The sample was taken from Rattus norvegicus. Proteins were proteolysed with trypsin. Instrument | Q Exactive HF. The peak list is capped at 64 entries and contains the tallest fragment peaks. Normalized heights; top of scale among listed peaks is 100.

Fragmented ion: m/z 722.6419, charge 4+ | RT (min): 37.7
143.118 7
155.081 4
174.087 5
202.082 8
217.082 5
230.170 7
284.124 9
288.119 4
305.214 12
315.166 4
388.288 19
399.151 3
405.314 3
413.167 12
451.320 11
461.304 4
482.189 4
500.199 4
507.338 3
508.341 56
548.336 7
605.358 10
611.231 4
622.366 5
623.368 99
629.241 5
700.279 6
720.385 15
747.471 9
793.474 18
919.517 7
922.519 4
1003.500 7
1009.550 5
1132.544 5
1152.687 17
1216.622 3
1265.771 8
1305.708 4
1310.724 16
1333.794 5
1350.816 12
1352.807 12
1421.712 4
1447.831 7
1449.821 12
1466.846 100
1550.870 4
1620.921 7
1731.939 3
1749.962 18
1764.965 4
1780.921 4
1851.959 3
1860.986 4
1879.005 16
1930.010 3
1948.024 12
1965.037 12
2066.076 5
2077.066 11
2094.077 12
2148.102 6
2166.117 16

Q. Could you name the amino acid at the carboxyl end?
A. The residue is lysine (K).

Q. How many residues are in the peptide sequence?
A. 19 amino acid residues.

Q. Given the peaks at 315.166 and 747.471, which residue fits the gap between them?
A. The peaks are 432.305 apart, matching lysine (K) with a TMTpro tag with residue mass 432.302.

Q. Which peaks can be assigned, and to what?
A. 451.320 = y1 +K[TMTpro], 508.341 = y2 +G, 623.368 = y3 +D, 793.474 = y5 +AV, 922.519 = y6 +E, 1009.550 = y7 +S, 1421.712 = y11, 202.082 = b2 +NS, 315.166 = b3 +L, 747.471 = b4 +K[TMTpro], 919.517 = b6 +GD, 1466.846 = b8 +K[TMTpro]D, 1620.921 = b10 +PG, 1749.962 = b11 +E, 1879.005 = b12 +E, 2166.117 = b15 +SEA, 605.358 = y3-H2O, 1449.821 = b8-NH3, 1731.939 = b11-H2O, 1860.986 = b12-H2O, 1948.024 = b13-H2O, 2077.066 = b14-H2O, 2148.102 = b15-H2O, 174.087 = a2, 155.081 = int. PG, 217.082 = int. ES, 284.124 = int. PGE, 288.119 = int. SEA, 399.151 = int. DPGE, 413.167 = int. PGEE, 500.199 = int. PGEES, 548.336 = int. DK[TMTpro], 629.241 = int. PGEESE, 720.385 = int. GDK[TMTpro]D, 305.214 = whole tag

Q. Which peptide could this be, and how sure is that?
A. NSLK[TMTpro]GDK[TMTpro]DPGEESEAVDGK[TMTpro]
How sure: high, 99%

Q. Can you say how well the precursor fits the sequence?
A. Against the calculated m/z of 722.6421, the error is -0.3 ppm.

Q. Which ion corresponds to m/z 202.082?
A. m/z 202.082 is identified as b2, representing the first 2 residues (NS), charge 1+.

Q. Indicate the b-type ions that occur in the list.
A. b2, b3, b4, b6, b8, b10, b11, b12 and b15.